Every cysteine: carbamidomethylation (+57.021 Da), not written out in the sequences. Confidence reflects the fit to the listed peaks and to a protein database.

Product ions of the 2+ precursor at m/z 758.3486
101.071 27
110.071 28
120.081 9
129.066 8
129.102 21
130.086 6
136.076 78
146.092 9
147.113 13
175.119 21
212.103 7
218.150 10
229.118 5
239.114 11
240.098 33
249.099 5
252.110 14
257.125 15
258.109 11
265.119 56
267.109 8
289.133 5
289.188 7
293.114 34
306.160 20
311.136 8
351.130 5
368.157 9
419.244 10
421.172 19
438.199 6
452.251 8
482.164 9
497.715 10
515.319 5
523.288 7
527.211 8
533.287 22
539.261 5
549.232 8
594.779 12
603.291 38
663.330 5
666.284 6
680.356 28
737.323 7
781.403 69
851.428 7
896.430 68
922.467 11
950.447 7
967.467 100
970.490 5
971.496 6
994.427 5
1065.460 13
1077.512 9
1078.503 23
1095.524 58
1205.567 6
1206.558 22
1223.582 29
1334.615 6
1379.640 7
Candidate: YEQQADTFNIMR
Assignment confidence: confident, 99%
PTMs: none; Formula: C65H98N18O22S; Calculated monoisotopic mass: 1514.6824 Da; Share of listed intensity explained: 73%; Bonds covered: 10 of 11; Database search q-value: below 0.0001
Peak assignments: y(1)+ at 175.119 | y(2)+ at 306.160 | y(3)+ at 419.244 | y(4)+ at 533.287 | y(5)+ at 680.356 | y(6)+ at 781.403 | y(7)+ at 896.430 | y(8)+ at 967.467 | y(9)+ at 1095.524 | y(10)+ at 1223.582 | b(2)+ at 293.114 | b(3)+ at 421.172 | b(4)+ at 549.232 | y(2)-NH3+ at 289.133 | y(5)-NH3+ at 663.330 | y(8)-NH3+ at 950.447 | y(9)-H2O+ at 1077.512 | y(9)-NH3+ at 1078.503 | y(9)-H2O++ at 539.261 | y(10)-H2O+ at 1205.567 | y(10)-NH3+ at 1206.558 | y(10)-H2O++ at 603.291 | y(11)-H2O+ at 1334.615 | a(2)+ at 265.119 | int(EQ-H2O) at 240.098 | int(QQ) at 257.125 | int(EQ) at 258.109 | imm. Q at 101.071 | imm. F at 120.081 | imm. Y at 136.076

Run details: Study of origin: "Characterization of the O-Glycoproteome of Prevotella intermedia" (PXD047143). Species sampled: Prevotella intermedia ATCC 25611 = DSM 20706. The sample: strain: ATCC 25611. The peptides come from proteins digested with trypsin. Measurements were performed with Orbitrap Fusion Lumos as the instrument.